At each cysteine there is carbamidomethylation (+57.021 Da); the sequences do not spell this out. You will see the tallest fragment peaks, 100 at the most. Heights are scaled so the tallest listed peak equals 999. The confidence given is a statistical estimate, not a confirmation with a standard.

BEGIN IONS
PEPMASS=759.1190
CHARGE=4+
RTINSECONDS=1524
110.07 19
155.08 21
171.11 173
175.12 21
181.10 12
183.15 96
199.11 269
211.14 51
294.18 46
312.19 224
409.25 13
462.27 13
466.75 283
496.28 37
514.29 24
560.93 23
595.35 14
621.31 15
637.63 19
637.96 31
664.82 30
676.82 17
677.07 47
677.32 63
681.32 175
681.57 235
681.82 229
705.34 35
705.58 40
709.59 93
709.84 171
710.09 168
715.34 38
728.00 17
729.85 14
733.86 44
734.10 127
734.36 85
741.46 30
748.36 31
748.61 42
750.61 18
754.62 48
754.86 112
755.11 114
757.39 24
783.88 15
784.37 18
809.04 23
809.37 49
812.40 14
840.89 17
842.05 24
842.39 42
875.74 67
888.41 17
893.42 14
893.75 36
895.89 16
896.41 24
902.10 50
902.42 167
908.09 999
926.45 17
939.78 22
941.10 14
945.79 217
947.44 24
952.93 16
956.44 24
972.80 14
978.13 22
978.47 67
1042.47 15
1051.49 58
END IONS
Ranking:
1. TPLPTVNERDTENHTSHGDGRQEVTSR (very high)
PTMs: none
Monoisotopic mass: 3032.4296 Da
Backbone bonds with an ion: 15 of 26
Source protein: MAP/microtubule affinity-regulating kinase 3 (MARK3, P27448)
Protein's organism: Homo sapiens
Peaks accounted for: 175.12 y1; 462.27 y4; 466.75 y8++; 621.31 y11++; 664.82 y12++; 715.34 y13++; 783.88 y14++; 840.89 y15++; 560.93 y15+++; 637.63 y17+++; 728.00 y19+++; 809.04 y21+++; 875.74 y23+++; 908.09 y24+++; 681.32 y24++++; 945.79 y25+++; 709.59 y25++++; 978.13 y26+++; 733.86 y26++++; 199.11 b2; 312.19 b3; 409.25 b4; 734.36 b13++; 1051.49 b19++; 896.41 y16-H2O++; 947.44 y17-NH3++; 181.10 b2-H2O; 294.18 b3-H2O; 888.41 b16-NH3++; 1042.47 b19-H2O++; 171.11 a2; 754.62 p-H2O++++; 754.86 p-NH3++++; 183.15 PL-CO internal; 211.14 PL internal; 110.07 imm H; 637.96 y17+++ isotope; 681.57 y24++++ isotope; 681.82 y24++++ 2nd isotope; 709.84 y25++++ isotope; 710.09 y25++++ 2nd isotope; 734.10 y26++++ isotope; 755.11 p-NH3++++ isotope; 809.37 y21+++ isotope; 978.47 y26+++ isotope

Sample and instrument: The sample under study is from Homo sapiens. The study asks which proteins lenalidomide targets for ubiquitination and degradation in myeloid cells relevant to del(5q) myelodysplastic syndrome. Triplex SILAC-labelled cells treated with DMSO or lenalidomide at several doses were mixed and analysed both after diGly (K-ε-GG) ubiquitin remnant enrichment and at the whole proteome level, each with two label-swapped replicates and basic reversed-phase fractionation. Sample details: extract: whole proteome; method: triplex SILAC (light/medium/heavy), basic reversed-phase fractionation, Q Exactive; silac mix: light DMSO, medium lenalidomide 1 uM, heavy lenalidomide 10 uM; fraction: 13. Digestion: trypsin. Precursors were fragmented using HCD.